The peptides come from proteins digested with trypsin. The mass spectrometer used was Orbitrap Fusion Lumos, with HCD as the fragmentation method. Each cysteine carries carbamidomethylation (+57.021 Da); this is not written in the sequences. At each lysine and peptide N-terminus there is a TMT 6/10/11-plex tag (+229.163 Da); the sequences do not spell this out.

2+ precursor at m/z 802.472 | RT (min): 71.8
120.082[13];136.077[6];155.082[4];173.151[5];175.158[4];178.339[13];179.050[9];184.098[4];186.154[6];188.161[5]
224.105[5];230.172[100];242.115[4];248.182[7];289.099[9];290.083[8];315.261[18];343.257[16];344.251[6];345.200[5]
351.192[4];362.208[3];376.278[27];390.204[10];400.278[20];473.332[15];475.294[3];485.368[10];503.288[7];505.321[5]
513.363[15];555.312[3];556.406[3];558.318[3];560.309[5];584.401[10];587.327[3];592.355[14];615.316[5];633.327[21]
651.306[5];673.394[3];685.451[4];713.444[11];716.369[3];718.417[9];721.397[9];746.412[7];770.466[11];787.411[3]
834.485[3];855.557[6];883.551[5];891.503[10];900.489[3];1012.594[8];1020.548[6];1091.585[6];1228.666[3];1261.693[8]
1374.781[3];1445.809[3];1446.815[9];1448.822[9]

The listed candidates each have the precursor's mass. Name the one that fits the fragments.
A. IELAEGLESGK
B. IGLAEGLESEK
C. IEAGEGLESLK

Option B. Ion types: b and y; matched: 4 for A, 18 for B and 4 for C.

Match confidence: 0.99
Peak assignments:
m/z 230.172: whole tag
m/z 315.261: a_1
m/z 343.257: b_1
m/z 376.278: y_1
m/z 400.278: b_2
m/z 485.368: a_3
m/z 505.321: y_2
m/z 513.363: b_3
m/z 556.406: a_4
m/z 584.401: b_4
m/z 592.355: y_3
m/z 685.451: a_5
m/z 713.444: b_5
m/z 721.397: y_4
m/z 770.466: b_6
m/z 834.485: y_5
m/z 855.557: a_7
m/z 883.551: b_7
m/z 891.503: y_6
m/z 1012.594: b_8
m/z 1020.548: y_7
m/z 1091.585: y_8
m/z 1228.666: b_10
m/z 1261.693: y_10